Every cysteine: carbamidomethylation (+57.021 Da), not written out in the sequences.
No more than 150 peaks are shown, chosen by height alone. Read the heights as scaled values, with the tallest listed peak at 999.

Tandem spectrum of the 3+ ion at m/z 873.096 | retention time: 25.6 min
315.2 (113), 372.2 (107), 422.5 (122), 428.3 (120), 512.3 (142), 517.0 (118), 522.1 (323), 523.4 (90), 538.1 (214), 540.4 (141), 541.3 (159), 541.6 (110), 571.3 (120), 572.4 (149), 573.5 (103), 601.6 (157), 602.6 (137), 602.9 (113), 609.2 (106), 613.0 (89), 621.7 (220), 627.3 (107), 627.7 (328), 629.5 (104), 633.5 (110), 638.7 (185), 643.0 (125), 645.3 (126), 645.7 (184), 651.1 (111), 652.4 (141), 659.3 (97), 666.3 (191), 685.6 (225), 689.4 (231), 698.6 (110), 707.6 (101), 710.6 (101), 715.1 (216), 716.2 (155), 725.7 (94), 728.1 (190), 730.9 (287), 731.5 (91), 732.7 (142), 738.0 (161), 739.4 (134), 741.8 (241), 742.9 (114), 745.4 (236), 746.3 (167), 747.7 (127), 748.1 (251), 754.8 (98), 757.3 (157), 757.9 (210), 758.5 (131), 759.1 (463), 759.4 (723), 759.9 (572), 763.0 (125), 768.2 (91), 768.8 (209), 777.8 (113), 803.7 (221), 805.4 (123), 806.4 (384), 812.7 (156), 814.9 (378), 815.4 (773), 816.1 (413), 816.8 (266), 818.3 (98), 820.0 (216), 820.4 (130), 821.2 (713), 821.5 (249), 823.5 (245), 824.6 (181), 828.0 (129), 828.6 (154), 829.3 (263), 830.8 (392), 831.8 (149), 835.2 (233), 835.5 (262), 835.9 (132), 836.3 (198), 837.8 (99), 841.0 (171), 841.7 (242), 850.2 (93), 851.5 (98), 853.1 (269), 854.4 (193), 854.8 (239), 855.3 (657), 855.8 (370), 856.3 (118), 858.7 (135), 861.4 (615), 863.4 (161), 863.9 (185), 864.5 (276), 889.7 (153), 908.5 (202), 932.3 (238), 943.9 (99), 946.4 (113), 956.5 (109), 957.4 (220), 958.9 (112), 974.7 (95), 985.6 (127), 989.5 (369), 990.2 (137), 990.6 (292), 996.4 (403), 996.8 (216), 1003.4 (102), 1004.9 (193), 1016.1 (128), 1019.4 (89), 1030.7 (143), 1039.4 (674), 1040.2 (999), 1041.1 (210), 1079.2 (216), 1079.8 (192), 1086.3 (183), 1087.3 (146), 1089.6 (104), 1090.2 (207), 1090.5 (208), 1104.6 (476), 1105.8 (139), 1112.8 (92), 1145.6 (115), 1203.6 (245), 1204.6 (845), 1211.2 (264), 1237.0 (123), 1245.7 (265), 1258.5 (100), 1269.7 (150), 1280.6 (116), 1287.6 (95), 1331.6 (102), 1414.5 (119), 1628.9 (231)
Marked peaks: none made
Potential peptides: unidentified

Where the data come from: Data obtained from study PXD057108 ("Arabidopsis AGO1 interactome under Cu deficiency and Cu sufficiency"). Taxonomy: Arabidopsis thaliana. Sample conditions: strain: Col-0; material: seedlings; time: 12 days growth; extract: Strep-Tactin affinity purification of TST-AGO1 complexes. Proteins were digested with trypsin. MS instrument: Orbitrap Fusion | fragmentation: CID. Expect fragment mass errors of up to 0.5 m/z.